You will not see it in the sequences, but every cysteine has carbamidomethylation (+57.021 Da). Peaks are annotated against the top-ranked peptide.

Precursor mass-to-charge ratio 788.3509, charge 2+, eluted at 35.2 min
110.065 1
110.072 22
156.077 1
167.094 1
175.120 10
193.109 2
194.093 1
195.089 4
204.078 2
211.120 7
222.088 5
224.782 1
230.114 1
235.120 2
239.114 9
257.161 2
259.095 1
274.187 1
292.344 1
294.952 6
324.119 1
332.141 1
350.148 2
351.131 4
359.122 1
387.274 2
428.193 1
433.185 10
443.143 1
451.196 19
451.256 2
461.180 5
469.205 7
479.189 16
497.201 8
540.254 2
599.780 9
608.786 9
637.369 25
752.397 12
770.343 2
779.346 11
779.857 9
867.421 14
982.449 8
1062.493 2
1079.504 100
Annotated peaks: immonium H = 110.07 | y1 = 175.12 | int(TH-CO) = 211.12 | int(HP) = 235.12 | int(TH) = 239.11 | y2-NH3 = 257.16 | b2 = 259.10 | y2 = 274.19 | a3 = 332.14 | int(HPD) = 350.15 | y3 = 387.27 | int(PDDD) = 443.14 | int(THPD) = 451.20 | a4 = 469.21 | b4-H2O = 479.19 | b4 = 497.20 | y9++ = 540.25 | y10-H2O++ = 599.78 | y10++ = 608.79 | y5 = 637.37 | y6 = 752.40 | prec-H2O++ = 779.35 | y7 = 867.42 | y8 = 982.45 | y9-NH3 = 1062.49 | y9 = 1079.50
Candidate: EETHPDDDSYIVR
Conf.: high
Not ruled out: nothing close
Modified residues: none | Elemental formula: C66H98N18O27 | Calculated mass: 1574.6849 Da | Precursor error: +1.5 ppm | Share of listed intensity explained: 83% | Cleavages seen: 10 of 12 | Organism: Homo sapiens | Measured neutral mass: 1574.687 Da | Stretches of unproven order: S9-Y10

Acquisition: Organism: Homo sapiens. Ions fragmented via HCD.